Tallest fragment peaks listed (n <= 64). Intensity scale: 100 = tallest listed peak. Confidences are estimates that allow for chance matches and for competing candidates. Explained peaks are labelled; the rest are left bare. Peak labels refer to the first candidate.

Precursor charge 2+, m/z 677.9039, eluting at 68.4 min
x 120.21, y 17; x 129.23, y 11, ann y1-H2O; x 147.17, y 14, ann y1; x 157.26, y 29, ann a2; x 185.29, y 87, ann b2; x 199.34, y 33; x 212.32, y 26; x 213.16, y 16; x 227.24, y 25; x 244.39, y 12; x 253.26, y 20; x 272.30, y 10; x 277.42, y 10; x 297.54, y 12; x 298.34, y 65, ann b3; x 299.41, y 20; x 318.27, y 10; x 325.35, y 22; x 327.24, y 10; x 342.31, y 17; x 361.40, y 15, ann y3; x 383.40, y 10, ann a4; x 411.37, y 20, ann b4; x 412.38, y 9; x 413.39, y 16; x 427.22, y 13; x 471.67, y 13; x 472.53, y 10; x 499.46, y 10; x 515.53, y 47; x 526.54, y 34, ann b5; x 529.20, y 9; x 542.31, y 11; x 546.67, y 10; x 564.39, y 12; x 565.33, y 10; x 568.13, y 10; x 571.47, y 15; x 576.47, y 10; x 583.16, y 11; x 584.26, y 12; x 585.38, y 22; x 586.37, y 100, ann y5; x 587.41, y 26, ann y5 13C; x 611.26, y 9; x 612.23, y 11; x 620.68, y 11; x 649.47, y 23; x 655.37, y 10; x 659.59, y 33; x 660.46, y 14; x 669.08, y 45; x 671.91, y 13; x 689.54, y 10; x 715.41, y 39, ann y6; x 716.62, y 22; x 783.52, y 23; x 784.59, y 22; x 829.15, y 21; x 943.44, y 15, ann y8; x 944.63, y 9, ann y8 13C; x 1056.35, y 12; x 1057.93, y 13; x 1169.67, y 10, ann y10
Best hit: IAILDIEPQTLK picked at isotope +1
Conf.: 90%
Calculated mass: 1352.7915 Da
Explained intensity: 38%
Bond coverage: 8 of 11
Neutral mass: 1353.793 Da (M+1 peak)
Order taken from the database: I1-A2, P8-Q9, T10-L11

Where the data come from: Origin (species): Mus musculus. The study profiles the retinal proteome of three inherited retinal degeneration mouse models (rd10, RhoP23H/WT and Rpe65 knockout) against age- and sex-matched wild-type mice to find shared disease pathways and drug targets in retinitis pigmentosa. Cohorts were raised at two institutions and measured in three facilities with data-dependent or data-independent acquisition. The runs here are P23H heterozygous retinas from one data-dependent acquisition cohort. Digestion was done with trypsin. Fragmentation: HCD; instrument: Orbitrap Fusion Lumos. Fragment masses are of low resolution, good to about 0.5 m/z.